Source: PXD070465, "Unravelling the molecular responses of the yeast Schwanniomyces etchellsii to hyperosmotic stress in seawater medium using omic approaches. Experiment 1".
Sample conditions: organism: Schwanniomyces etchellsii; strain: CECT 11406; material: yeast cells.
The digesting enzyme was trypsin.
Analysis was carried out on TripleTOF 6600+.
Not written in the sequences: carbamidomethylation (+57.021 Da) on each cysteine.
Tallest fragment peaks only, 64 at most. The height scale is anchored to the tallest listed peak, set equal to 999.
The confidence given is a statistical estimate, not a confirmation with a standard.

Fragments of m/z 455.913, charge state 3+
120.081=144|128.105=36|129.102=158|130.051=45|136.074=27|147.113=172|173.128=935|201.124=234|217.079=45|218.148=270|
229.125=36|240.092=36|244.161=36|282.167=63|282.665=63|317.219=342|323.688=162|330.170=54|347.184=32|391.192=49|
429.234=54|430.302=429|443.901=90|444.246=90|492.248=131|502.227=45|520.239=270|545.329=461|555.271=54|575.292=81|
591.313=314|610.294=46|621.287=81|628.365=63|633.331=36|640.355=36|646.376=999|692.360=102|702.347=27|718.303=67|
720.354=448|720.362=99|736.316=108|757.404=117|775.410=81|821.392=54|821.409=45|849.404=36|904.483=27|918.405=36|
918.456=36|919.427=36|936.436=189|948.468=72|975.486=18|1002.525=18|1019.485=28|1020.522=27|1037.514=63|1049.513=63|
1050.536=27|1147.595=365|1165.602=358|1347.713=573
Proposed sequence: SIKDFETDLVAK
Reliability: 99%
Mods: none | Elemental formula: C61H100N14O21 | Cleavages seen: 10 of 11 | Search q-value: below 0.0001 | Residues the ladder does not order: S1-I2
Explained peaks:
ion	m/z
y1	147.113
y2	218.148
y3	317.219
y4	430.302
y5	545.329
y6	646.376
y6 2+	323.688
y7	775.410
y9	1037.514
y10	1165.602
b2	201.124
b4	444.246
b5	591.313
b6	720.354
b7	821.409
b8	936.436
b9	1049.513
y1-H2O	129.102
y6-H2O	628.365
y7-H2O	757.404
y8-H2O	904.483
y9-H2O	1019.485
y10-H2O	1147.595
b6-H2O	702.347
b8-H2O	918.405
a2	173.128
a6	692.360
int TDLV	429.234
int KDFE	520.239
immonium F	120.081